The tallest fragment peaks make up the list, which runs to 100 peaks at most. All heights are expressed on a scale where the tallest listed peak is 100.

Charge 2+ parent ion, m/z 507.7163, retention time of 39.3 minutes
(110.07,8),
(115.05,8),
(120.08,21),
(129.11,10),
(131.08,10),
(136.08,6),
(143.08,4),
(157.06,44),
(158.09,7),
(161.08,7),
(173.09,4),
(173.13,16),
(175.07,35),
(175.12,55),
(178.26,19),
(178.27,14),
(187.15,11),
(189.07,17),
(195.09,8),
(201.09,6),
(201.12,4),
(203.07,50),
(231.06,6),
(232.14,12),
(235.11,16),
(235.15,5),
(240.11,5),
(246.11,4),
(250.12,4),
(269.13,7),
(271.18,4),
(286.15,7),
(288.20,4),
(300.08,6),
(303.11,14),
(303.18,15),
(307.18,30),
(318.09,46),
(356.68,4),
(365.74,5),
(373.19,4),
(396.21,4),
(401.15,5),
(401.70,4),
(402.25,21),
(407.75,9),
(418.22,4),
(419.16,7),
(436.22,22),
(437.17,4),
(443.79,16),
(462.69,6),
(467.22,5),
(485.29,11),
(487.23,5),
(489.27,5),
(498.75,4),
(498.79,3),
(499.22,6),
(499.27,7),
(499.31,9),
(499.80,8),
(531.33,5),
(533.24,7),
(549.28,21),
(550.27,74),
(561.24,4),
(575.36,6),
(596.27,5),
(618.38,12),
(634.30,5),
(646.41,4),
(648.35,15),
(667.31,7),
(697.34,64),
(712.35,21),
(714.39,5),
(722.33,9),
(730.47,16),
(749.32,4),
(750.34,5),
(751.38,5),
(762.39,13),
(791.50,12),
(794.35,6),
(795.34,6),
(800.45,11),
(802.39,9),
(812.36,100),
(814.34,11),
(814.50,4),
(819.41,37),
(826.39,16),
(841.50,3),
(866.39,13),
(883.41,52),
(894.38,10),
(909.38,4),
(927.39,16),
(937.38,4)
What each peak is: 175.12 is y1 +R; 596.27 is y4 +EYE; 667.31 is y5 +A; 814.34 is y6 +M[Oxidation]; 201.09 is b2 +AE; 419.16 is b4 +M[Oxidation]A; 158.09 is y1-NH3; 286.15 is y2-H2O; 401.15 is b4-H2O; 173.09 is a2; 136.08 is immonium Y
Interpretation: AEM[Oxidation]AEYER
Reliability: highly likely, 90%
Mass error: +5.6 ppm; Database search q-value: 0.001; Protein match: non-specific protein-tyrosine kinase (pssP, Q2K589); Organism: Rhizobium etli; Measured neutral mass: 1013.418 Da
Further peaks fit a co-eluting peptide: MGNYM[Oxidation]VQR (2+, m/z 507.73): 189.07 is b2; 303.11 is b3; 303.18 is y2; 402.25 is y3; 549.28 is y4; 712.35 is y5; 826.39 is y6; 883.41 is y7

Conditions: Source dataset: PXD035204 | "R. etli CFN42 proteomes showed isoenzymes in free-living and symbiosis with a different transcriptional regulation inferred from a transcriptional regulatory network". This sample is of Rhizobium etli CFN 42 origin. Recorded for this sample: strain: CFN42; material: bacteroids from root nodules; setting: symbiosis with Phaseolus vulgaris; time: 18 days post-inoculation. The peptides come from proteins digested with trypsin. Fragmentation was carried out by HCD, with LTQ as the instrument.